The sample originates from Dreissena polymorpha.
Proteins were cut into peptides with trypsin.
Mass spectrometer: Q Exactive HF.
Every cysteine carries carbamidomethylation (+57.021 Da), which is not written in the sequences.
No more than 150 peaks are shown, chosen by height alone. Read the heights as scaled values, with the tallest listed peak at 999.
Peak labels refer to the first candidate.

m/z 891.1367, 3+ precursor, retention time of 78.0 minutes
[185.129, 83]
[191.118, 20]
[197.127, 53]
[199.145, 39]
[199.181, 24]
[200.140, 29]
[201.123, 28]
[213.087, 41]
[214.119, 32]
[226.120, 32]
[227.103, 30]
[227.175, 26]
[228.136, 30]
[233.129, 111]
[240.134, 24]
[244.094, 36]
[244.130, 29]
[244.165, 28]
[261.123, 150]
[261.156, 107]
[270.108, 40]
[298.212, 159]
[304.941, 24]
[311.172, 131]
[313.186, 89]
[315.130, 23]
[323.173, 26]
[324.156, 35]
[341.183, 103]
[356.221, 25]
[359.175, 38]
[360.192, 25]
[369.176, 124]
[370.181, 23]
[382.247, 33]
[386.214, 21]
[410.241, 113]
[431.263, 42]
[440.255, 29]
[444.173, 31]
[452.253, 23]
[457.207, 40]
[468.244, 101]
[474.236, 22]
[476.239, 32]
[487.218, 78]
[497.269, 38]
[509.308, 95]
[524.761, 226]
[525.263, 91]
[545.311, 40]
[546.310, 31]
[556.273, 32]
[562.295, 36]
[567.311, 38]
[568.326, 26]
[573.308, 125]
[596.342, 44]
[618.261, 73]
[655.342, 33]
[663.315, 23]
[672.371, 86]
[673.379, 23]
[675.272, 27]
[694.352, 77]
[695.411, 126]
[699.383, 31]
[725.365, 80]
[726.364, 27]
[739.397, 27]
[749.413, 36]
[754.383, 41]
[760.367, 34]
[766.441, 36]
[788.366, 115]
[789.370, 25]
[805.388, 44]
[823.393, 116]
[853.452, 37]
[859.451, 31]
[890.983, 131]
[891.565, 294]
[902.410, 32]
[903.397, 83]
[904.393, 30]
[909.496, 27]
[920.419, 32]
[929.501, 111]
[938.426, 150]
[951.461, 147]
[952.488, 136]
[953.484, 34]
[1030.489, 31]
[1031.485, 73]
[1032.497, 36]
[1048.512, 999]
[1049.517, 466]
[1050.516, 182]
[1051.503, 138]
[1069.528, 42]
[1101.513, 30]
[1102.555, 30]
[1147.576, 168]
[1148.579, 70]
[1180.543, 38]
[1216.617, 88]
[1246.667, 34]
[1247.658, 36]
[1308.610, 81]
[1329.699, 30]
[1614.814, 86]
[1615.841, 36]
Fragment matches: 261.156: y2 +NK | 431.263: y4 +GL | 562.295: y5 +M | 725.365: y6 +Y | 951.461: y8 +PE | 476.239: y8++ | 1048.512: y9 +P | 524.761: y9++ | 1147.576: y10 +V | 1246.667: y11 +V | 1614.814: y15 | 261.123: b2 +YP | 360.192: b3 +V | 474.236: b4 +N | 573.308: b5 +V | 672.371: b6 +V | 929.501: b8 +WA | 909.496: b17++ | 244.130: y2-NH3 | 1030.489: y9-H2O | 1031.485: y9-NH3 | 457.207: b4-NH3 | 556.273: b5-NH3 | 655.342: b6-NH3 | 233.129: a2 | 545.311: a5 | 197.127: PV internal | 199.145: VV internal | 200.140: AK internal | 213.087: PD internal | 214.119: VN internal | 227.103: PE internal | 228.136: LN internal | 270.108: PDG internal | 298.212: VVV internal | 311.172: PVN internal | 313.186: VNV internal | 324.156: PPE internal | 341.183: KPD internal | 369.176: PDGV internal | 410.241: PVNV internal | 468.244: PDGVV internal | 487.218: PPEY internal | 509.308: PVNVV internal | 567.311: PDGVVV internal | 618.261: PPEYM internal | 370.181: PDGV internal 13C | 525.263: y9++ 13C | 673.379: b6 13C | 726.364: y6 13C | 1032.497: y9-NH3 13C | 1049.517: y9 13C | 1050.516: y9 13C2 | 1148.579: y10 13C
Match: YPVNVVWAKPDGVVVPPEYMGLNK
Match probability: 99%
Molecular formula: C126H191N29O33S
Monoisotopic mass: 2670.3880 Da
Error: +0.1 ppm
Share of listed intensity explained: 64%
Backbone bonds with an ion: 16 of 23
Organism: Dreissena polymorpha
Precursor neutral mass: 2670.388 Da
Order not fixed by the main ion series: Y1-P2, W7-A8, P10-V13, G21-L22, N23-K24